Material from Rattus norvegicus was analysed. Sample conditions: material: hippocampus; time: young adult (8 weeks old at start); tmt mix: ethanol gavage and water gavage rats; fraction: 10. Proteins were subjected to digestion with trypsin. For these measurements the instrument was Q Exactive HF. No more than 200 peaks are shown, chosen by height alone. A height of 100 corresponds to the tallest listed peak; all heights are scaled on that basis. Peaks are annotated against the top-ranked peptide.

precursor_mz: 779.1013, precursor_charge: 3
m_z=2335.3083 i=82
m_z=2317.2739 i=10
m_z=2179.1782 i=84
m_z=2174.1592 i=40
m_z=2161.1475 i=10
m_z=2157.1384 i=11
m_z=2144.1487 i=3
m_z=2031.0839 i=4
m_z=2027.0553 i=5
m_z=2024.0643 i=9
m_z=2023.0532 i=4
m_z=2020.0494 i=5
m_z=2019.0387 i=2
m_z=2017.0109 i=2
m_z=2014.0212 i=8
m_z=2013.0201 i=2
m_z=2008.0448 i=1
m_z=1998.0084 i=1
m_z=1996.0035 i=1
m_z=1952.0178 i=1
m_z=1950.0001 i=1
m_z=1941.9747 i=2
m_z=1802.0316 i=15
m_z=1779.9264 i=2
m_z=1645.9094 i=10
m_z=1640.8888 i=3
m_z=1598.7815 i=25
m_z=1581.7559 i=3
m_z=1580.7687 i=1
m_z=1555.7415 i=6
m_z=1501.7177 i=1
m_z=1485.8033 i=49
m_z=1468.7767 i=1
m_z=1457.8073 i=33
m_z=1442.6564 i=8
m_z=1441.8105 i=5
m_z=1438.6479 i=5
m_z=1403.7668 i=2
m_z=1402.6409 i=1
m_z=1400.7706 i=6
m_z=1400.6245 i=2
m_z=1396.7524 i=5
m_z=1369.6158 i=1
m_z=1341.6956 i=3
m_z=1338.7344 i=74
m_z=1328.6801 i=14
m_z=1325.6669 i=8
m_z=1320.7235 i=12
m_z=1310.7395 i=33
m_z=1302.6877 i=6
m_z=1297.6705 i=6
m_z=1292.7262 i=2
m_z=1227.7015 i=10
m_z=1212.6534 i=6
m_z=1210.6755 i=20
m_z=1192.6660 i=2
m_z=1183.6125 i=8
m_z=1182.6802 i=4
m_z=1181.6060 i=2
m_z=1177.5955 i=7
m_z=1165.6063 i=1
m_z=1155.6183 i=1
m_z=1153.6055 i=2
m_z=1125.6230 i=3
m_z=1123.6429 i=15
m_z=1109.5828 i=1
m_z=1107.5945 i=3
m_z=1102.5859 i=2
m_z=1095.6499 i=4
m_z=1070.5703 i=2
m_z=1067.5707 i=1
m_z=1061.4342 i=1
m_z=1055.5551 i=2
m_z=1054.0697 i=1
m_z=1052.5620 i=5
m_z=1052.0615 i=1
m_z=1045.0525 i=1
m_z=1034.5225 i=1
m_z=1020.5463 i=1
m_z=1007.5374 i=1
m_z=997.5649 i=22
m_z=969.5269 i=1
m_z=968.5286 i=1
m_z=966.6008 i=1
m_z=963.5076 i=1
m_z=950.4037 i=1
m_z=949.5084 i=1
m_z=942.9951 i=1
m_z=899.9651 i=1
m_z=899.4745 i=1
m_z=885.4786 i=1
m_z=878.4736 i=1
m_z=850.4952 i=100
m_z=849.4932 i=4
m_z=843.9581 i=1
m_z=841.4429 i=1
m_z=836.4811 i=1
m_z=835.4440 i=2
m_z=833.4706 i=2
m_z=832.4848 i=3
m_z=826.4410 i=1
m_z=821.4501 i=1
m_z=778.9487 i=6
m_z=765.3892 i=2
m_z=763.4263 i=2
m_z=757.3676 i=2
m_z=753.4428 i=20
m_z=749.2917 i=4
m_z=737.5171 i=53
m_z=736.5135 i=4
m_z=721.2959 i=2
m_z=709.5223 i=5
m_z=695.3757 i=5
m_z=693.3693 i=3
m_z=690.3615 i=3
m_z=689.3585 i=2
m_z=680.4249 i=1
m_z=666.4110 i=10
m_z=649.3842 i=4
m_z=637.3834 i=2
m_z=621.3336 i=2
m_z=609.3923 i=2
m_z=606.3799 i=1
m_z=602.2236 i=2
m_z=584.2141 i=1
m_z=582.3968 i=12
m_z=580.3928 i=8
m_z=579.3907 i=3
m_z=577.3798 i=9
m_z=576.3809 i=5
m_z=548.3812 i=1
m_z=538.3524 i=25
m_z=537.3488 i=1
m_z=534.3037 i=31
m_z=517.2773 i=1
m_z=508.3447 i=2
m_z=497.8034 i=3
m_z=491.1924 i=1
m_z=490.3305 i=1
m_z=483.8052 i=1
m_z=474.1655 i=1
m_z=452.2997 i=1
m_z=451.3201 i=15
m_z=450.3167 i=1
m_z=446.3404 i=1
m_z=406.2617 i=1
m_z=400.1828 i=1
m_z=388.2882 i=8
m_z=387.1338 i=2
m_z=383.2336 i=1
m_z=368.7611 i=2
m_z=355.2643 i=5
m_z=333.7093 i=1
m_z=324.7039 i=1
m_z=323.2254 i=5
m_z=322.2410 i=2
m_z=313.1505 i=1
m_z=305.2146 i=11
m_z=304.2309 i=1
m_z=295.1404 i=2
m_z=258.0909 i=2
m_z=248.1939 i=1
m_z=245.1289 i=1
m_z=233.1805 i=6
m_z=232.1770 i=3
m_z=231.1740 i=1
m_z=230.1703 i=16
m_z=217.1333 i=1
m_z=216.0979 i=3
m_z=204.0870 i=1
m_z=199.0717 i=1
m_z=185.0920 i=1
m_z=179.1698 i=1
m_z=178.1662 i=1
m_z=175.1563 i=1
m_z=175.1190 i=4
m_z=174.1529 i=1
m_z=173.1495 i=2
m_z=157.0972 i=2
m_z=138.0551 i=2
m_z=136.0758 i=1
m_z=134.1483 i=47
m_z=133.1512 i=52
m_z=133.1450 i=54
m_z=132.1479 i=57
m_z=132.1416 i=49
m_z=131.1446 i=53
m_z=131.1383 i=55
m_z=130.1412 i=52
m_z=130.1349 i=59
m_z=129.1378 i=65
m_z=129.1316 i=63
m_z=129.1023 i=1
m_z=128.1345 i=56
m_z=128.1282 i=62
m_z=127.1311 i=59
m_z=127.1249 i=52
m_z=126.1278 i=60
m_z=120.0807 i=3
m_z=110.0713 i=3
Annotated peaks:
y1: 451.3201
y2: 538.3524
y3: 666.4110
y3^2: 333.7093
y4: 753.4428
y5: 850.4952
y6: 997.5649
y7: 1125.6230
y8: 1212.6534
y9: 1341.6956
y10: 1501.7177
y11: 1598.7815
b1: 737.5171
b3^2: 497.8034
b4: 1123.6429
b5: 1210.6755
b6: 1338.7344
b7: 1485.8033
b9^2: 835.4440
b10^2: 899.4745
b11^2: 942.9951
y3-NH3: 649.3842
y3-H2O^2: 324.7039
y5-H2O: 832.4848
y5-NH3: 833.4706
y11-H2O: 1580.7687
y11-NH3: 1581.7559
b5-H2O: 1192.6660
b6-H2O: 1320.7235
b7-NH3: 1468.7767
b9-H2O^2: 826.4410
b10-H2O: 1779.9264
a1: 709.5223
a3: 966.6008
a4: 1095.6499
a5: 1182.6802
a6: 1310.7395
a7: 1457.8073
internal PS-CO: 157.0972
internal PS: 185.0920
internal SQ: 216.0979
internal FP-CO: 217.1333
internal FP: 245.1289
internal PC[+57.0215]: 258.0909
internal PSQ-H2O: 295.1404
internal PSQ: 313.1505
internal PC[+57.0215]E: 387.1338
internal PSQS: 400.1828
internal PC[+57.0215]ES: 474.1655
internal PC[+57.0215]ESQ: 602.2236
internal PC[+57.0215]ESQF: 749.2917
Imm-F: 120.0807
intact tag: 305.2146
reporter ion: 126.1278
reporter ion: 127.1249
reporter ion: 127.1311
reporter ion: 128.1282
reporter ion: 128.1345
reporter ion: 129.1316
reporter ion: 129.1378
reporter ion: 130.1349
reporter ion: 130.1412
reporter ion: 131.1383
reporter ion: 131.1446
reporter ion: 132.1416
reporter ion: 132.1479
reporter ion: 133.1450
reporter ion: 133.1512
reporter ion: 134.1483
ID: [+304.2071]-K[+304.2071]PC[+57.0215]ESQFPSQSK[+304.2071]
Est. probability: 99%
Lower-ranked matches: none
Mods: a TMTpro tag on the N-terminus, a TMTpro tag on K1, carbamidomethylation on C3 and a TMTpro tag on K12; Chemical formula: C84[13C]21H170N20[15N]6O30S; Monoisotopic mass: 2334.2824 Da; Bond coverage: 11 of 11; Protein's organism: Rattus norvegicus